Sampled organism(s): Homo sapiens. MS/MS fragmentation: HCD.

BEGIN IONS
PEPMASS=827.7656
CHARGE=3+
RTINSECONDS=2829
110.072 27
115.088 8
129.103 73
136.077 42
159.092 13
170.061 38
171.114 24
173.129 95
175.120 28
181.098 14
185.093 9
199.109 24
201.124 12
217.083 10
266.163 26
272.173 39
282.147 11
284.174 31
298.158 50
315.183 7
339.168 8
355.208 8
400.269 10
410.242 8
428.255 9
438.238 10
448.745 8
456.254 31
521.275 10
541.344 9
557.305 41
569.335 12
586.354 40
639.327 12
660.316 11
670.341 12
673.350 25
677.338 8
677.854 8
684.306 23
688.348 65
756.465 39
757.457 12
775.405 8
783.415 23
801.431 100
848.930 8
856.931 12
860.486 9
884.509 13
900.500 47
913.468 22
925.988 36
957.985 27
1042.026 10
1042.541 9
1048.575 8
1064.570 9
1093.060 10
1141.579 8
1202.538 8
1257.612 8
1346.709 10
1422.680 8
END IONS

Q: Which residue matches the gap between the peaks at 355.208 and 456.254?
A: Gap 101.046: threonine (T), residue mass 101.048.

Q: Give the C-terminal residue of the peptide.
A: Lysine (K)

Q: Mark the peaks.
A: 284.174 y2; 355.208 y3; 456.254 y4; 557.305 y5; 688.348 y6; 801.431 y7; 900.500 y8; 856.931 y14(2+); 913.468 y15(2+); 1042.026 y18(2+); 201.124 b2; 129.103 y1-18; 266.163 y2-18; 438.238 y4-18; 670.341 y6-18; 783.415 y7-18; 173.129 a2; 171.114 internal-PT-28; 181.098 internal-PT-18; 199.109 internal-PT; 569.335 internal-PTTGVL; 110.072 imm. H; 136.077 imm. Y

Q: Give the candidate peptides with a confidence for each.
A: SLPTTGVLYKEDNYVIMTTAHK 99%